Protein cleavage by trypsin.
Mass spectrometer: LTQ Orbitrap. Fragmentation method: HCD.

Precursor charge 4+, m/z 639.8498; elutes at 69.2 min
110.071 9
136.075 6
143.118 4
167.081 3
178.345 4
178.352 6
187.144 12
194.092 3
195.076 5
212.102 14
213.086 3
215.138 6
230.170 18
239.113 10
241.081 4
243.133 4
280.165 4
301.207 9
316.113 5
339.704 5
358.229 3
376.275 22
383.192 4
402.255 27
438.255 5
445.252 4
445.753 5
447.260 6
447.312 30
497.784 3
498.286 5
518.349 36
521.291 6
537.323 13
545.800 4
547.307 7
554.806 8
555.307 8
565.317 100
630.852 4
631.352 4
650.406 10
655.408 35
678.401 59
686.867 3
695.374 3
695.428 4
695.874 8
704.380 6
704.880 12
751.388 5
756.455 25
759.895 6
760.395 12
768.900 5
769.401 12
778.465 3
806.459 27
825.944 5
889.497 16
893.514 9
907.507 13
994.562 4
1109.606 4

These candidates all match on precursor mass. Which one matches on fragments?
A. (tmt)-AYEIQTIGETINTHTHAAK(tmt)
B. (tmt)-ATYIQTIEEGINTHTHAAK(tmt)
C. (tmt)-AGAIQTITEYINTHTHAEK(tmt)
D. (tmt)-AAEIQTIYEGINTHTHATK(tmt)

Candidate B: (tmt)-ATYIQTIEEGINTHTHAAK(tmt). b and y ion matches: 11 for A, 18 for B, 3 for C and 2 for D.

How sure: 99%
Fragment ions: imm(H) at 110.071, imm(Y) at 136.075, int TI-28 at 187.144, int TI at 215.138, cleaved tag at 230.170, int TH at 239.113, int IE at 243.133, b1 at 301.207, int EEG at 316.113, y1 at 376.275, b2 at 402.255, y6-18^2+ at 438.255, y6^2+ at 447.260, y2 at 447.312, y7^2+ at 497.784, y3 at 518.349, a3 at 537.323, y8-18^2+ at 545.800, b3-18 at 547.307, y8^2+ at 554.806, y8^2+ isotope at 555.307, b3 at 565.317, y10-18^2+ at 630.852, y10-18^2+ isotope at 631.352, a4 at 650.406, y4 at 655.408, b4 at 678.401, y11-18^2+ at 695.374, y11^2+ at 704.380, y5 at 756.455, y12-18^2+ at 759.895, y12-17^2+ at 760.395, y12^2+ at 768.900, a5 at 778.465, b5 at 806.459, b6-18 at 889.497, y6 at 893.514, b6 at 907.507, y7 at 994.562